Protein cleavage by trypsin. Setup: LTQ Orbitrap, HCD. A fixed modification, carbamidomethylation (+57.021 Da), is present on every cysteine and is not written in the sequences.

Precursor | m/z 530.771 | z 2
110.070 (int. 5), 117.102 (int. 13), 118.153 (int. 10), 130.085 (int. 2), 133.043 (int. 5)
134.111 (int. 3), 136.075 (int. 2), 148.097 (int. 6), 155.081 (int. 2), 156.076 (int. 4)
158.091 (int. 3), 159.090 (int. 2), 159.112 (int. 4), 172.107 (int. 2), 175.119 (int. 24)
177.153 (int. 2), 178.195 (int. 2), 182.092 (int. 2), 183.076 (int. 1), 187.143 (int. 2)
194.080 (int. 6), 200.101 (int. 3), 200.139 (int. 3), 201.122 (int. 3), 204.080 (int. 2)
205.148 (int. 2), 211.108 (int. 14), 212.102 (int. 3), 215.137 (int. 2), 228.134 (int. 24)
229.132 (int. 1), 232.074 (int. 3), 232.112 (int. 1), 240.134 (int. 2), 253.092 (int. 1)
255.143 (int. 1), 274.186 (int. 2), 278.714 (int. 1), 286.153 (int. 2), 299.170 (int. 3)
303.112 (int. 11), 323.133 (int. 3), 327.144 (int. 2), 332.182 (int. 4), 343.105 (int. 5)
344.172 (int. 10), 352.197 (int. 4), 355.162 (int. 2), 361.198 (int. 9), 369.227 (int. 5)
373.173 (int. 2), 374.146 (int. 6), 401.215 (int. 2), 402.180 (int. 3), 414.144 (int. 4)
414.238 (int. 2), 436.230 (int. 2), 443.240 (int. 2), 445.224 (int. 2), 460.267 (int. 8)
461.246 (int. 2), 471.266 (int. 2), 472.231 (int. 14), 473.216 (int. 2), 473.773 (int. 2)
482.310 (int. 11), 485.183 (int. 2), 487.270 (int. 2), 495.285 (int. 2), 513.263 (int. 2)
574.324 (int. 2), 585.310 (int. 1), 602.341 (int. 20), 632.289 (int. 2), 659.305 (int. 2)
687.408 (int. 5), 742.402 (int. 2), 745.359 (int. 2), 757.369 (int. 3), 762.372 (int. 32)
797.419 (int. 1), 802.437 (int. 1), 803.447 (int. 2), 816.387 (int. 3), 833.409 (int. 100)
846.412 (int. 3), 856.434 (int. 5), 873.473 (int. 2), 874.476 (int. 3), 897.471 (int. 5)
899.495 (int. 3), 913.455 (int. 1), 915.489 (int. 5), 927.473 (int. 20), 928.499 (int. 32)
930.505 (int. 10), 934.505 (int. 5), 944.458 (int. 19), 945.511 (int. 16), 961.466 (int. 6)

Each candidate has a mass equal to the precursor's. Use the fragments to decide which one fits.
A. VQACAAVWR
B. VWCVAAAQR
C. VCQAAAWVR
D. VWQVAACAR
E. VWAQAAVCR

VQACAAVWR, choice A.

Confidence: almost certain, 99%
Peaks accounted for:
* 175.119 = y1
* 361.198 = y2
* 460.267 = y3
* 602.341 = y5
* 762.372 = y6
* 833.409 = y7
* 961.466 = y8
* 228.134 = b2
* 299.170 = b3
* 158.091 = y1-NH3
* 344.172 = y2-NH3
* 443.240 = y3-NH3
* 585.310 = y5-NH3
* 373.173 = y6-NH3++
* 816.387 = y7-NH3
* 211.108 = b2-NH3
* 200.139 = a2
* 172.107 = QA-CO internal
* 200.101 = QA internal
* 204.080 = AC-CO internal
* 232.074 = AC internal
* 286.153 = VW internal
* 303.112 = ACA internal
* 374.146 = ACAA internal
* 402.180 = CAAV internal
* 133.043 = C(cam) immonium
* 159.090 = W immonium